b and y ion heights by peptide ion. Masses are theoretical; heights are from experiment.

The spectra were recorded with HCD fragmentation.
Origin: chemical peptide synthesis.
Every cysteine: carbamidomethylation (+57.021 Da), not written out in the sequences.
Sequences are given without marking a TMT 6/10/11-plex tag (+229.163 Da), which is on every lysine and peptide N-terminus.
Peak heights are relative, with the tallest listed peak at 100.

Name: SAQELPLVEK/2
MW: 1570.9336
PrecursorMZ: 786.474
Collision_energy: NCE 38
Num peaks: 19
317.202 27 b1+
376.276 48 y1+
388.239 25 b2+
407.765 1 y5++
505.318 34 y2+
516.298 32 b3+
604.387 21 y3+
645.341 100 b4+
717.471 6 y4+
758.425 59 b5+
814.524 77 y5+
855.477 6 b6+
927.608 12 y6+
968.561 11 b7+
1056.650 6 y7+
1067.630 7 b8+
1184.709 3 y8+
1196.672 4 b9+
1255.746 3 y9+

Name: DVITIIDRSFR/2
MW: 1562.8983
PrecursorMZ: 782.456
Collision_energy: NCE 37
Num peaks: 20
175.119 54 y1+
322.187 7 y2+
345.197 81 b1+
409.219 38 y3+
444.266 64 b2+
504.285 7 y8++
557.350 54 b3+
565.320 100 y4+
578.350 9 b8++
610.362 79 y10++
658.397 56 b4+
680.347 5 y5+
695.401 42 b10++
771.481 39 b5+
793.432 7 y6+
884.565 30 b6+
999.592 87 b7+
1007.563 15 y8+
1120.647 14 y9+
1219.716 14 y10+

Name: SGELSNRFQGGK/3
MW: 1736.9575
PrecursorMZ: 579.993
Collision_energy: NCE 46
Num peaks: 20
217.152 2 y2++
317.202 18 b1+
374.224 18 b2+
376.276 17 y1+
433.297 20 y2+
461.277 2 y6++
487.267 5 b7++
490.319 65 y3+
503.266 100 b3+
518.298 2 y7++
561.815 3 y8++
616.350 36 b4+
618.377 28 y4+
624.830 1 b9++
653.341 1 b10++
681.852 1 b11++
703.382 18 b5+
711.389 2 y11++
765.446 17 y5+
817.425 13 b6+

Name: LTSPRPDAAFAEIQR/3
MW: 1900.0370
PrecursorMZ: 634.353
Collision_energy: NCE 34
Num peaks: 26
175.119 34 y1+
303.178 3 y2+
343.254 10 b1+
382.208 3 y6++
392.748 36 b5++
416.262 21 y3+
444.302 6 b2+
498.787 100 b7++
531.334 20 b3+
534.306 6 b8++
545.304 5 y4+
559.285 4 y10++
569.825 7 b9++
616.341 11 y5+
643.359 13 b10++
678.877 13 b11++
685.862 3 y12++
743.399 46 b12++
763.410 8 y6+
779.902 8 y14++
799.941 10 b13++
834.447 7 y7+
863.970 8 b14++
905.484 28 y8+
1020.511 3 y9+
1117.564 13 y10+

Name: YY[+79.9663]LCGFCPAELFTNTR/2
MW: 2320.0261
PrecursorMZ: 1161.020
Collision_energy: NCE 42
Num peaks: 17
175.119 49 y1+
276.167 15 y2+
390.210 17 y3+
393.234 100 b1+
491.257 16 y4+
636.263 67 b2+
638.326 15 y5+
749.347 25 b3+
751.410 22 y6+
909.378 21 b4+
966.399 23 b5+
1048.542 29 y9+
1113.468 21 b6+
1208.573 12 y10+
1355.641 6 y11+
1412.663 7 y12+
1572.693 9 y13+

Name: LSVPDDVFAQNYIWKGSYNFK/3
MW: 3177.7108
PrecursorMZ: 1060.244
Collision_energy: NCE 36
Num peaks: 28
343.254 70 b1+
376.276 80 y1+
430.286 100 b2+
523.344 20 y2+
529.355 100 b3+
637.387 20 y3+
651.385 20 y7++
741.434 40 b5+
744.424 40 y8++
800.966 20 y9++
856.461 90 b6+
882.498 20 y10++
887.482 10 y5+
939.519 10 y11++
944.504 80 y6+
955.530 40 b7+
1003.549 10 y12++
1039.067 20 y13++
1102.598 30 b8+
1112.601 30 y14++
1118.114 10 b15++
1146.625 10 b16++
1162.136 20 y15++
1173.635 20 b9+
1219.649 10 y16++
1301.762 40 y7+
1325.689 40 y18++
1487.841 30 y8+